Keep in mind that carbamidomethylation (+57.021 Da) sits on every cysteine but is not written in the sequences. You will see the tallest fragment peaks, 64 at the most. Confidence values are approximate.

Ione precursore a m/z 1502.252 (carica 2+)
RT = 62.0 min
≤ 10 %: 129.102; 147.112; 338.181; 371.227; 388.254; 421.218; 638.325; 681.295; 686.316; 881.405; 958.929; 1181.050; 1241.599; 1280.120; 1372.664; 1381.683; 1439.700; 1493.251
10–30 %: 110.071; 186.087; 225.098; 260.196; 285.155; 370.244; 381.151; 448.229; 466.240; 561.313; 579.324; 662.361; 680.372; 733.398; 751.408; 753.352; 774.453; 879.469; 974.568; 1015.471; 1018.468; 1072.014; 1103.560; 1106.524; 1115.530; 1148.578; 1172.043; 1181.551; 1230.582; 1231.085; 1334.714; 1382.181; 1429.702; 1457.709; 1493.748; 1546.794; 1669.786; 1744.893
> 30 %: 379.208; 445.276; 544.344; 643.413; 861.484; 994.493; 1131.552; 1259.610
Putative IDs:
1. IQHSITAQDHQPTPDSCIISMVVGQLK, probability 0.99
PTMs: only the fixed ones; Bonds covered: 22 of 26; From protein: Nuclear transport factor 2 (NUTF2, P61970); Position in protein: 64-90; Species: Homo sapiens; Order not shown by the fragments: I1-Q2, P12-T13, P14-D15, S16-C17
Fragment assignments: 110.07 [Imm-H] | 129.10 [y1-H2O] | 147.11 [y1] | 186.09 [internal GQ] | 225.10 [internal HS] | 260.20 [y2] | 285.16 [internal VGQ] | 338.18 [internal HSI] | 370.24 [y3-H2O] | 371.23 [y3-NH3] | 379.21 [b3] | 381.15 [internal QDH] | 388.25 [y3] | 445.28 [y4] | 448.23 [b4-H2O] | 466.24 [b4] | 544.34 [y5] | 561.31 [b5-H2O] | 579.32 [b5] | 643.41 [y6] | 662.36 [b6-H2O] | 680.37 [b6] | 686.32 [internal PDSCII] | 733.40 [b7-H2O] | 751.41 [b7] | 774.45 [y7] | 861.48 [y8] | 879.47 [b8] | 958.93 [b17^2+] | 974.57 [y9] | 994.49 [b9] | 1015.47 [b18^2+] | 1072.01 [b19^2+] | 1103.56 [a10] | 1106.52 [b20-H2O^2+] | 1115.53 [b20^2+] | 1131.55 [b10] | 1172.04 [b21-H2O^2+] | 1181.05 [b21^2+] | 1181.55 [b21^2+ isotope] | 1230.58 [b22^2+] | 1231.09 [b22^2+ isotope] | 1241.60 [b11-H2O] | 1259.61 [b11] | 1280.12 [b23^2+] | 1334.71 [y12] | 1372.66 [b25^2+] | 1381.68 [y25^2+] | 1382.18 [y25^2+ isotope] | 1439.70 [b13-H2O] | 1457.71 [b13] | 1493.25 [prec-H2O^2+] | 1493.75 [prec-NH3^2+] | 1546.79 [y14] | 1669.79 [b15] | 1744.89 [y16]

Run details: The origin of the sample is Homo sapiens. Experimental condition: strain: HEK293; material: cells; extract: total proteome; method: SILAC labelling; fraction: 14. For digestion, trypsin was used. Note that fragmentation was by HCD.